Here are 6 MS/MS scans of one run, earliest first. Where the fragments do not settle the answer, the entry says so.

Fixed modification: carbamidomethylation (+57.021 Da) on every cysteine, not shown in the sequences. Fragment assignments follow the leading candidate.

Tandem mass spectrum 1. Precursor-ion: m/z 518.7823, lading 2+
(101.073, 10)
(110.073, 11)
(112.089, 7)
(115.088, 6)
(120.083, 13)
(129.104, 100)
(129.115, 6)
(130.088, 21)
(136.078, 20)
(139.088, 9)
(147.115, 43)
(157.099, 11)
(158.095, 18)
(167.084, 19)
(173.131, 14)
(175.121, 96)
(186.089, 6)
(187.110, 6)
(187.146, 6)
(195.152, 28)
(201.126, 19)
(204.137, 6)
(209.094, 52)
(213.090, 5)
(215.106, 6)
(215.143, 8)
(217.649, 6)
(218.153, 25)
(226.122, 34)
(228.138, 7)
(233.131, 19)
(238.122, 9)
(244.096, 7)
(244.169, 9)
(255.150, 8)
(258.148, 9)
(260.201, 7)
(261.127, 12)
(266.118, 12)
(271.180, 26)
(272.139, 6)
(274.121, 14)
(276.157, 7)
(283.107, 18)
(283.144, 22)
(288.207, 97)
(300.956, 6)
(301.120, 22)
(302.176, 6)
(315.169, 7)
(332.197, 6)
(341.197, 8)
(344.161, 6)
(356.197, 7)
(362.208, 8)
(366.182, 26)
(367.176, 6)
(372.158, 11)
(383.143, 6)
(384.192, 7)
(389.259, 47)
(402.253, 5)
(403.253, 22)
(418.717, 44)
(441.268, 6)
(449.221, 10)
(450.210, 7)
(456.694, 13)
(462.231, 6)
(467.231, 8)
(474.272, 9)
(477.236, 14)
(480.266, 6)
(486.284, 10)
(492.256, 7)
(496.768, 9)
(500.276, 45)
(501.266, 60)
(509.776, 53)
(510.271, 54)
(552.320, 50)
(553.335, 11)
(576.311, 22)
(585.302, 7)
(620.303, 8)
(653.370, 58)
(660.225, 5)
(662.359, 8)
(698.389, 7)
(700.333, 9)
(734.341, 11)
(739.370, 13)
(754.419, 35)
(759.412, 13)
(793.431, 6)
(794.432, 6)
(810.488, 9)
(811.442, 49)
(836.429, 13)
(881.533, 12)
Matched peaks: {"175.121": "y1 +R", "288.207": "y2 +L", "389.259": "y3 +T", "552.320": "y4 +Y", "653.370": "y5 +T", "754.419": "y6 +T", "811.442": "y7 +G", "226.122": "b2 +KN(-17.03)", "283.144": "b3 +G", "384.192": "b4 +T", "158.095": "y1-NH3", "271.180": "y2-NH3", "793.431": "y7-H2O", "209.094": "b2-NH3", "266.118": "b3-NH3", "366.182": "b4-H2O", "467.231": "b5-H2O", "255.150": "a3", "356.197": "a4", "509.776": "p-H2O(2+)", "510.271": "p-NH3(2+)", "187.146": "int TL-CO", "215.143": "int TL", "112.089": "immonium R-NH3", "129.115": "immonium R", "136.078": "immonium Y", "794.432": "y7-H2O iso1"}
Best hit: KN(-17.03)GTTYTLR [toss-up]; alternatively KN(-17.03)GTTYTIR [long shot]
Mass alone cannot separate the I and L versions.

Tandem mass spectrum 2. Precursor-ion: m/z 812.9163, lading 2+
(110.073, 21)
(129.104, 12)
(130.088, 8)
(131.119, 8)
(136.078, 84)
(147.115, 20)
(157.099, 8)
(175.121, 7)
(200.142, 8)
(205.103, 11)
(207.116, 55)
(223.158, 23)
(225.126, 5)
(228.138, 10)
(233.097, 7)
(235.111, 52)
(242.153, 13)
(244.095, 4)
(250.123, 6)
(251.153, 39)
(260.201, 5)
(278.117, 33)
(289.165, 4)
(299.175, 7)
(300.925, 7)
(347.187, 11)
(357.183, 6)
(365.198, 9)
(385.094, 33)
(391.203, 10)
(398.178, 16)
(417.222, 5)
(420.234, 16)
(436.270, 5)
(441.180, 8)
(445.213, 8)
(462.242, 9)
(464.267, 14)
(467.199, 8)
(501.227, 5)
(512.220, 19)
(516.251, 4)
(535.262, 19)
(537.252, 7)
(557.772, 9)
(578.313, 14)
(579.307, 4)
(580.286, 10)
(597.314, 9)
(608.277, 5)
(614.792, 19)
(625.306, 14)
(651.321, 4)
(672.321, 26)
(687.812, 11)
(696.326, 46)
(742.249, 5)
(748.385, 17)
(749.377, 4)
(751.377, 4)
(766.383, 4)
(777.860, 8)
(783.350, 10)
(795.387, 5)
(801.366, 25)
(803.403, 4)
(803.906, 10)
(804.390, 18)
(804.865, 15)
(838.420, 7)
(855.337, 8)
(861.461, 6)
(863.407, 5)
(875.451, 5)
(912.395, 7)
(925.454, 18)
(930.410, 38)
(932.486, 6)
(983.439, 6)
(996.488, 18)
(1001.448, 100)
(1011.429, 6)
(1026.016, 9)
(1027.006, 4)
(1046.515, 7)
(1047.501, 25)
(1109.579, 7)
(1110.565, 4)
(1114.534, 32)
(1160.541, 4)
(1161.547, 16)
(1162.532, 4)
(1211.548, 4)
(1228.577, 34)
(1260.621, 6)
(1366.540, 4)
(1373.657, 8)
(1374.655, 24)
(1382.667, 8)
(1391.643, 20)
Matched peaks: {"175.121": "y1 +R", "289.165": "y2 +N", "537.252": "y4 +TM(+15.99)", "751.377": "y6 +TI", "838.420": "y7 +S", "925.454": "y8 +S", "996.488": "y9 +A", "1109.579": "y10 +L", "1382.667": "y13 +DGT", "242.153": "b2 +LQ", "357.183": "b3 +D", "932.486": "y9-CH4SO", "225.126": "b2-NH3", "803.403": "p-H2O(2+)", "803.906": "p-NH3(2+)"}
Best hit: LQDGTLASSTITM(+15.99)NR isolated at M+1 [very likely]

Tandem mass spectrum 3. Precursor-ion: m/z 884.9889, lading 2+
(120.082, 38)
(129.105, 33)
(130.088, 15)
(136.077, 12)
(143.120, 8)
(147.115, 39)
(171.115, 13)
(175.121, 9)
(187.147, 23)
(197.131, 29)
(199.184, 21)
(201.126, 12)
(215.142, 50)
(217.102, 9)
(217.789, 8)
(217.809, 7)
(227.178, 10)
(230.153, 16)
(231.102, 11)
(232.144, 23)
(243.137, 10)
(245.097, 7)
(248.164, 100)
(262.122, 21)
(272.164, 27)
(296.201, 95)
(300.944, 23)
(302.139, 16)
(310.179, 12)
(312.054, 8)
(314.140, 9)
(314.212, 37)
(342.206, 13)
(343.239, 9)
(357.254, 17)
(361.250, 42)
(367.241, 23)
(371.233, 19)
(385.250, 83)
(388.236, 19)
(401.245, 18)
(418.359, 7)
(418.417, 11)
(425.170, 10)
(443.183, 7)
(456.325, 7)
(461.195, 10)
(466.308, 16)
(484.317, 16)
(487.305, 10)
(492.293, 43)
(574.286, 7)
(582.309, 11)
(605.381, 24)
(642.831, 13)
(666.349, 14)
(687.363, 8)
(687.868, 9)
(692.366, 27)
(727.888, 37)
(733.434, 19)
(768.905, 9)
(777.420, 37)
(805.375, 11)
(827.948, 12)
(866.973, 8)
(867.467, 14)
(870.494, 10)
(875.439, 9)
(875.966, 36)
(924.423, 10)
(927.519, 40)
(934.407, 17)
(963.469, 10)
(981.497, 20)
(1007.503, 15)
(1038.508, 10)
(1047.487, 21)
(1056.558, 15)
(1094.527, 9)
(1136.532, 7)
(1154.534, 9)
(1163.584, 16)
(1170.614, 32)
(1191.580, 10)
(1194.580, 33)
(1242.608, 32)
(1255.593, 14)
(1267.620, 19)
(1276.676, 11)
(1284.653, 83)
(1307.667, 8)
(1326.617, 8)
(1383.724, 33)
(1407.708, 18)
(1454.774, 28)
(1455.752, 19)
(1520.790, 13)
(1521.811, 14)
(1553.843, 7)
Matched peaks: {"147.115": "y1 +K", "248.164": "y2 +T", "361.250": "y3 +I", "492.293": "y4 +M", "605.381": "y5 +L", "733.434": "y6 +Q", "870.494": "y7 +H", "927.519": "y8 +G", "1056.558": "y9 +E", "1170.614": "y10 +N", "1284.653": "y11 +N", "642.831": "y11(2+)", "1383.724": "y12 +V", "692.366": "y12(2+)", "1454.774": "y13 +A", "727.888": "y13(2+)", "1553.843": "y14 +V", "777.420": "y14(2+)", "827.948": "y15(2+) +T", "215.142": "b2 +LT", "314.212": "b3 +V", "385.250": "b4 +A", "484.317": "b5 +V", "1163.584": "b11", "582.309": "b11(2+)", "1276.676": "b12 +L", "1407.708": "b13 +M", "1520.790": "b14 +I", "129.105": "y1-H2O", "130.088": "y1-NH3", "230.153": "y2-H2O", "343.239": "y3-H2O", "1267.620": "y11-NH3", "768.905": "y14-NH3(2+)", "197.131": "b2-H2O", "296.201": "b3-H2O", "367.241": "b4-H2O", "466.308": "b5-H2O", "187.147": "a2", "357.254": "a4", "456.325": "a5", "875.966": "p-NH3(2+)", "143.120": "int VA-CO", "171.115": "int VA", "201.126": "int TV", "272.164": "int TVA", "371.233": "int TVAV"}
Best hit: LTVAVNNEGHQLMITK isolated at M+1 [near certain]

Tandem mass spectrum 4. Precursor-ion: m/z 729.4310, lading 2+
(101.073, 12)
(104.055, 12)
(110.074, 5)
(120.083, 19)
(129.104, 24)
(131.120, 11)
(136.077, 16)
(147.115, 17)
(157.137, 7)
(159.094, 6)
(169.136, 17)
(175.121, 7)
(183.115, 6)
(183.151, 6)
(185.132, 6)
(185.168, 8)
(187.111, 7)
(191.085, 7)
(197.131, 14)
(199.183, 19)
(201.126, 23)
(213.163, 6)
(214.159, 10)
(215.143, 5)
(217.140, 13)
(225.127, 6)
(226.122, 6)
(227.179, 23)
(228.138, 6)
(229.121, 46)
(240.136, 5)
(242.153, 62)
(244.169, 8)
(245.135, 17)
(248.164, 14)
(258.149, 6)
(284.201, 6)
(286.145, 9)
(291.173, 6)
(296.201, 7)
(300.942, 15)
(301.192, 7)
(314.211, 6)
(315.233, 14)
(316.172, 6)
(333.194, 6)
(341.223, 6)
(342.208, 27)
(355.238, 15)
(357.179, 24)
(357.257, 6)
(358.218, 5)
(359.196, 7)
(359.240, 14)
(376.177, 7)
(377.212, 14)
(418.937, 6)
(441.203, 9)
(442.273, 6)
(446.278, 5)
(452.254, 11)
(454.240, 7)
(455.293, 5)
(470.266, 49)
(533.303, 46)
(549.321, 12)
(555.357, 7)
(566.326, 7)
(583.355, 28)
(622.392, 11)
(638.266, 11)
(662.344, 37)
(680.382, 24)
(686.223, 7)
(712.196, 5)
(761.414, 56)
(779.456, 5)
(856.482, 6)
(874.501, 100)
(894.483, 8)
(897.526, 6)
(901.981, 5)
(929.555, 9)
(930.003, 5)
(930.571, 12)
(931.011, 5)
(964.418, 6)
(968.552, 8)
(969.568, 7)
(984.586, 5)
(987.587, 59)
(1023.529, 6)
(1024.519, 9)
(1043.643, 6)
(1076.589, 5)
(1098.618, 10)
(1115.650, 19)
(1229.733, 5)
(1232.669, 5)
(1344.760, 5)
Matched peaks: {"147.115": "y1 +K", "248.164": "y2 +T", "377.212": "y3 +E", "533.303": "y5 +GV", "662.344": "y6 +E", "761.414": "y7 +V", "874.501": "y8 +I", "987.587": "y9 +I", "1115.650": "y10 +Q", "229.121": "b2 +LD", "342.208": "b3 +L", "470.266": "b4 +Q", "583.355": "b5 +I", "129.104": "y1-H2O", "359.196": "y3-H2O", "856.482": "y8-H2O", "969.568": "y9-H2O", "1098.618": "y10-NH3", "549.321": "y10-H2O(2+)", "452.254": "b4-H2O", "566.326": "b5-NH3", "201.126": "a2", "314.211": "a3", "442.273": "a4", "555.357": "a5", "185.168": "int IV-CO", "199.183": "int II-CO", "213.163": "int IV", "214.159": "int LQ-CO", "227.179": "int II", "242.153": "int LQ", "286.145": "int VEG", "355.238": "int LQI", "357.179": "int DLQ", "455.293": "int IIVE", "101.073": "immonium Q"}
Best hit: LDLQIIVEGVETK isolated at M+1 [near certain]

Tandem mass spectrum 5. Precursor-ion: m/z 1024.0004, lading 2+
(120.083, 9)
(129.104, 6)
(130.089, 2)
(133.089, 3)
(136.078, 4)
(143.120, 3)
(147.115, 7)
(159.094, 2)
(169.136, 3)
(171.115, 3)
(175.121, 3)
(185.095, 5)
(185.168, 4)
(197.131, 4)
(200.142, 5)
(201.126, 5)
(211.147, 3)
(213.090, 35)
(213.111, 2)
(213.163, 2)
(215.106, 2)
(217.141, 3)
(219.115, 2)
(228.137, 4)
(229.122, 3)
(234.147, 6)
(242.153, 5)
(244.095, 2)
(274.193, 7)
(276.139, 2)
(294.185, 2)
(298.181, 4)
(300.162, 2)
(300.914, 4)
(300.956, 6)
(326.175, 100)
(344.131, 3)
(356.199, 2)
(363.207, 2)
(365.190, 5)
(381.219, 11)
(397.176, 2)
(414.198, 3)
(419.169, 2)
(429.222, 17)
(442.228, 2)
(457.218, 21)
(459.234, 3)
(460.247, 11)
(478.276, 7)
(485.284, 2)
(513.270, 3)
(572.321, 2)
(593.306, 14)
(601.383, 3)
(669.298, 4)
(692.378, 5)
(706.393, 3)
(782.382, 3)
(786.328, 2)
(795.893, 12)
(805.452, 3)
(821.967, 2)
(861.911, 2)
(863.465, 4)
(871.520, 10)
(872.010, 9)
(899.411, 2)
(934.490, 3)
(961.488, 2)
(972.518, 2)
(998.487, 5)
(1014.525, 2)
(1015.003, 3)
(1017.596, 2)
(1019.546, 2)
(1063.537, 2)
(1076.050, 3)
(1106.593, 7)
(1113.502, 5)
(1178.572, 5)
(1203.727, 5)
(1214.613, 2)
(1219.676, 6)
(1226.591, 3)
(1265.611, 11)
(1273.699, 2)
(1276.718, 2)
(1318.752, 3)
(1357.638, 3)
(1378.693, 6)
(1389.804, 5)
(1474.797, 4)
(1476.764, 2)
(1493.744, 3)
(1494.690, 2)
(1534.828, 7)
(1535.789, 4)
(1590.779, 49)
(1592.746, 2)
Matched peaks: {"147.115": "y1 +K", "234.147": "y2 +S", "365.190": "y3 +M", "478.276": "y4 +L", "593.306": "y5 +D", "692.378": "y6 +V", "805.452": "y7 +L", "1063.537": "y9 +EE", "1178.572": "y10 +D", "1265.611": "y11 +S", "1378.693": "y12 +L", "1590.779": "y14 +PD", "795.893": "y14(2+)", "213.090": "b2 +PD", "326.175": "b3 +L", "457.218": "b4 +M", "669.298": "b6 +PD", "782.382": "b7 +L", "1113.502": "b10 +SDE", "129.104": "y1-H2O", "130.089": "y1-NH3", "185.095": "a2", "298.181": "a3", "429.222": "a4", "1015.003": "p-H2O(2+)", "185.168": "int LV-CO", "201.126": "int LS", "213.163": "int LV", "215.106": "int VD", "229.122": "int DL", "344.131": "int MPD", "459.234": "int VDLM"}
Best hit: PDLMPDLSDEELVDLMSK [near certain]

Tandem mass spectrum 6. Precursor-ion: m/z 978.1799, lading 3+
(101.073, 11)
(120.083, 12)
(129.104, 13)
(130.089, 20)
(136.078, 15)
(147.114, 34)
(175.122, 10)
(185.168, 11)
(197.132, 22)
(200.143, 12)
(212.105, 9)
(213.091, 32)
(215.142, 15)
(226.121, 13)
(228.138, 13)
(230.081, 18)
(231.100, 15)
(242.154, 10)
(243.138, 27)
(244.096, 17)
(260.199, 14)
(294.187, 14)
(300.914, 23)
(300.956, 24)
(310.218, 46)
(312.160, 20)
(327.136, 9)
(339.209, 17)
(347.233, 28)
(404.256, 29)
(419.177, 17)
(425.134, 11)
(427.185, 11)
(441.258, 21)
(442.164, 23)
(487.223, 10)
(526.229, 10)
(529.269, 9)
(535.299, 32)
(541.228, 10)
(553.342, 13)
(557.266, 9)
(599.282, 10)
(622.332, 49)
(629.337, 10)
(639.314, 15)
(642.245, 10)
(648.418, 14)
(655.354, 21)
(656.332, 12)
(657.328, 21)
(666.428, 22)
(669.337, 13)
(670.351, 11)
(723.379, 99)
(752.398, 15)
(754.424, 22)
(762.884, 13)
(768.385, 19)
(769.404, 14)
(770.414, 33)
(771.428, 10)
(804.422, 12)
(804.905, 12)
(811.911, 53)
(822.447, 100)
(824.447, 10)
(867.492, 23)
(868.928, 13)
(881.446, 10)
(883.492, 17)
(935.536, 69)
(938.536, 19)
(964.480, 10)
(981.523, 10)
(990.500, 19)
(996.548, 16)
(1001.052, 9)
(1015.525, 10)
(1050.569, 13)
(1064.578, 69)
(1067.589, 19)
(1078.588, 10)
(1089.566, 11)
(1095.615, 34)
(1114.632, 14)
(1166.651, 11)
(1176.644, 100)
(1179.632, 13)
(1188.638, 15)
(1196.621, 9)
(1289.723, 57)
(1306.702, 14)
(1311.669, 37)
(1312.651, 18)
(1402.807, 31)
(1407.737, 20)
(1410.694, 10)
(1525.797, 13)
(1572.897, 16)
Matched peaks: {"147.114": "y1 +K", "260.199": "y2 +I", "347.233": "y3 +S", "404.256": "y4 +G", "535.299": "y5 +M", "622.332": "y6 +S", "723.379": "y7 +T", "822.447": "y8 +V", "935.536": "y9 +I", "1064.578": "y10 +E", "1306.702": "y12 +EL", "1407.737": "y13 +T", "215.142": "b2 +LT", "553.342": "b5 +LPQ", "666.428": "b6 +L", "867.492": "b8 +SN", "996.548": "b9 +E", "1095.615": "b10 +V", "1166.651": "b11 +A", "129.104": "y1-H2O", "130.089": "y1-NH3", "197.132": "b2-H2O", "310.218": "b3-H2O", "648.418": "b6-H2O", "1078.588": "b10-NH3", "339.209": "int LPQ", "101.073": "immonium Q"}
Best hit: LTLPQLSNEVADNETELEIVTSMGSIK isolated at M+1 [very likely]; alternatively LTLPQLSNEVADN(+0.98)ETELEIVTSMGSIK [long shot]
The 1 Da shift has two readings: isotope or deamidation.

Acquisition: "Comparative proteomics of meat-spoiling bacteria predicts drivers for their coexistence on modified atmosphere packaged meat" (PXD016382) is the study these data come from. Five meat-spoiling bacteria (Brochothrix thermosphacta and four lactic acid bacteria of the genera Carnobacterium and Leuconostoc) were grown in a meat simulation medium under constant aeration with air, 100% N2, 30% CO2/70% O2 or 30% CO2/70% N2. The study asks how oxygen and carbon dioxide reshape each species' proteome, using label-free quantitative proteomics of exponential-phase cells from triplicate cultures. The sample: material: bacterial cells; medium: meat simulation medium; time: exponential growth phase. The protease used was trypsin. Mass spectrometer Q Exactive HF-X, fragmentation HCD.